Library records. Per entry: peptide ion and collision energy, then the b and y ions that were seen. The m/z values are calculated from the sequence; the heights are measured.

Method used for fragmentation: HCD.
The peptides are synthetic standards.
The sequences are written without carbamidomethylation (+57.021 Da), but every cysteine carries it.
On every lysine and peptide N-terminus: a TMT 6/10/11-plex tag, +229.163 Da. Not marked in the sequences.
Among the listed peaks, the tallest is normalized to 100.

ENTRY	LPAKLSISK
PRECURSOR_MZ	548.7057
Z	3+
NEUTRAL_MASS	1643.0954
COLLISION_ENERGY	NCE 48
776.508 = 29 (y5), 663.424 = 50 (y4), 651.431 = 44 (y8++)
602.905 = 6 (y7++), 591.405 = 3 (b7++), 576.392 = 22 (y3)
567.387 = 12 (y6++), 534.863 = 9 (b6++), 511.344 = 9 (b3)
491.347 = 7 (b5++), 463.308 = 66 (y2), 440.307 = 6 (b2)
434.805 = 12 (b4++), 376.276 = 36 (y1), 343.254 = 100 (b1)

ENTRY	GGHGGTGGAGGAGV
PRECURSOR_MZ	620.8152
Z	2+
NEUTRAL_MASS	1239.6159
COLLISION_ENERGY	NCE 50
881.443 = 2 (b9), 810.406 = 9 (b8), 753.384 = 6 (b7)
696.363 = 4 (b6), 595.315 = 20 (b5), 538.294 = 27 (b4)
481.272 = 53 (b3), 469.736 = 10 (b10++), 441.225 = 17 (b9++)
405.706 = 100 (b8++), 377.196 = 42 (b7++), 344.213 = 39 (b2)
287.192 = 11 (b1), 246.145 = 2 (y3), 175.108 = 30 (y2)
118.086 = 16 (y1)

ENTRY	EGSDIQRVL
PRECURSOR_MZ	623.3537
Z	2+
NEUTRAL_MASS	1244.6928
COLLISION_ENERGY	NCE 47
887.495 = 6 (y8), 859.436 = 5 (b6), 830.473 = 1 (y7)
743.441 = 2 (y6), 731.377 = 12 (b5), 628.414 = 23 (y5)
618.293 = 100 (b4), 515.330 = 12 (y4), 508.272 = 4 (b7++)
503.266 = 8 (b3), 416.234 = 4 (b2), 387.271 = 5 (y3)
359.213 = 10 (b1), 231.170 = 6 (y2), 132.102 = 3 (y1)

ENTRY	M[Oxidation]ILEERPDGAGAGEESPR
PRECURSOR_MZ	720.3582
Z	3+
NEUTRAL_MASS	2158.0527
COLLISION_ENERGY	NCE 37
1142.507 = 33 (y12), 1045.454 = 8 (y11), 930.428 = 100 (y10)
900.935 = 3 (b15++), 891.935 = 11 (y17++), 873.406 = 5 (y9)
861.459 = 3 (b5), 836.414 = 5 (b14++), 835.392 = 6 (y16++)
802.369 = 16 (y8), 778.850 = 3 (y15++), 771.893 = 2 (b13++)
745.348 = 5 (y7), 732.416 = 5 (b4), 714.329 = 33 (y14++)
679.353 = 2 (b10++), 674.310 = 9 (y6), 649.808 = 11 (y13++)
617.289 = 2 (y5), 615.323 = 12 (b8++), 603.374 = 3 (b3)
571.757 = 8 (y12++), 509.284 = 3 (b6++), 490.290 = 5 (b2)
488.246 = 19 (y4), 377.206 = 6 (b1), 359.204 = 22 (y3)
272.172 = 12 (y2), 175.119 = 17 (y1)

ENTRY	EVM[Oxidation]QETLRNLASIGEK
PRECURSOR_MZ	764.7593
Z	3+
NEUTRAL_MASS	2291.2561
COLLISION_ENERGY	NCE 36
1060.620 = 43 (y8), 946.577 = 14 (y7), 844.481 = 29 (y13++)
833.493 = 57 (y6), 780.451 = 14 (y12++), 762.456 = 71 (y5)
715.930 = 43 (y11++), 675.424 = 43 (y4), 665.406 = 14 (y10++)
562.340 = 100 (y3), 505.318 = 14 (y2), 458.281 = 43 (b2)
376.276 = 86 (y1), 359.213 = 71 (b1)

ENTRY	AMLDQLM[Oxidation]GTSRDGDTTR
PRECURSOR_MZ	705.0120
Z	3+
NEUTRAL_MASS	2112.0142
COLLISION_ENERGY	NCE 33
901.501 = 17 (b6), 868.911 = 4 (b14++), 788.417 = 57 (b5)
782.887 = 2 (b12++), 664.290 = 25 (y6), 660.359 = 100 (b4)
549.263 = 72 (y5), 545.332 = 25 (b3), 533.250 = 10 (y10++)
492.241 = 4 (y4), 454.215 = 8 (y8++), 432.248 = 38 (b2)
410.699 = 6 (y7++), 377.214 = 76 (y3), 301.207 = 29 (b1)
276.167 = 7 (y2), 175.119 = 60 (y1)

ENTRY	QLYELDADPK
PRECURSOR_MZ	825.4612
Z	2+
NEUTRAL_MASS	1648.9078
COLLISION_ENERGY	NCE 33
1179.609 = 3 (y8), 1177.594 = 15 (b8), 1062.567 = 1 (b7)
991.530 = 6 (b6), 887.504 = 1 (y6), 876.503 = 3 (b5)
774.419 = 1 (y5), 763.419 = 8 (b4), 659.393 = 3 (y4)
634.376 = 6 (b3), 588.355 = 1 (y3), 473.328 = 100 (y2)
471.313 = 12 (b2), 376.276 = 5 (y1), 358.229 = 18 (b1)

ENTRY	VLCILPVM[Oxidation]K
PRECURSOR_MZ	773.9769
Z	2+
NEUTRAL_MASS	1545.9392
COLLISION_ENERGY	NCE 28
1218.715 = 12 (y8), 1171.678 = 2 (b8), 1105.631 = 10 (y7)
1024.643 = 5 (b7), 945.600 = 7 (y6), 832.516 = 27 (y5)
828.521 = 88 (b5), 719.432 = 95 (y4), 715.437 = 52 (b4)
622.380 = 3 (y3), 609.861 = 2 (y8++), 602.353 = 38 (b3)
523.311 = 13 (y2), 442.323 = 62 (b2), 416.762 = 1 (y5++)
376.276 = 25 (y1), 360.220 = 2 (y4++), 329.239 = 100 (b1)

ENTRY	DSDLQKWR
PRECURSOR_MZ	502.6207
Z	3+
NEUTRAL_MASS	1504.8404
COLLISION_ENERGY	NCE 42
846.515 = 1 (y4), 788.399 = 11 (b5), 718.456 = 2 (y3)
660.340 = 15 (b4), 581.333 = 22 (y7++), 573.332 = 24 (b6++)
547.256 = 100 (b3), 537.817 = 3 (y6++), 480.303 = 64 (y5++)
432.229 = 11 (b2), 423.761 = 4 (y4++), 361.198 = 8 (y2)
359.732 = 3 (y3++), 345.197 = 19 (b1), 175.119 = 42 (y1)

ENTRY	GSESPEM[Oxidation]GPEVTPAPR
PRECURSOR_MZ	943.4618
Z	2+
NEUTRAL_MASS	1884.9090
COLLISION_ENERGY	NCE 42
1383.657 = 4 (y13), 1296.625 = 1 (y12), 1246.546 = 2 (b10)
1070.530 = 1 (y10), 1020.451 = 6 (b8), 963.429 = 7 (b7)
923.495 = 49 (y9), 866.473 = 23 (y8), 816.394 = 65 (b6)
769.420 = 4 (y7), 692.332 = 6 (y13++), 687.351 = 6 (b5)
640.378 = 46 (y6), 590.298 = 93 (b4), 541.309 = 23 (y5)
503.266 = 100 (b3), 440.262 = 87 (y4), 374.224 = 43 (b2)
343.209 = 5 (y3), 287.192 = 33 (b1), 272.172 = 39 (y2)
175.119 = 18 (y1)

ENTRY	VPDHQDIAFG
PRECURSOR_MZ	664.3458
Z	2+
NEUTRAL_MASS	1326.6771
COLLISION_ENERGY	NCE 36
921.463 = 1 (b6), 678.377 = 7 (b4), 553.296 = 6 (b8++)
541.318 = 12 (b3), 517.777 = 10 (b7++), 461.235 = 100 (b6++)
403.722 = 13 (b5++), 329.239 = 6 (b1), 223.108 = 2 (y2)

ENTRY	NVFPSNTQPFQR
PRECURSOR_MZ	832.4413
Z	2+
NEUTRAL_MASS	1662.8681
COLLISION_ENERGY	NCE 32
1489.764 = 16 (b11), 1320.670 = 20 (y11), 1221.601 = 54 (y10)
1117.584 = 24 (b8), 1074.533 = 100 (y9), 989.525 = 10 (b7)
977.480 = 10 (y8), 888.478 = 7 (b6), 776.405 = 6 (y6)
774.435 = 6 (b5), 590.350 = 64 (b3), 547.299 = 19 (y4)
443.282 = 52 (b2), 344.213 = 38 (b1), 175.119 = 28 (y1)

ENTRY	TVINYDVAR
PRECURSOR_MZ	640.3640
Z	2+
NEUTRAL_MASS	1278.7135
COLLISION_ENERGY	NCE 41
1034.572 = 4 (b7), 949.510 = 13 (y8), 935.504 = 58 (b6)
850.442 = 13 (y7), 820.477 = 8 (b5), 737.358 = 10 (y6)
657.413 = 53 (b4), 623.315 = 7 (y5), 543.370 = 38 (b3)
460.251 = 7 (y4), 430.286 = 64 (b2), 345.224 = 100 (y3)
331.218 = 48 (b1), 246.156 = 14 (y2), 175.119 = 92 (y1)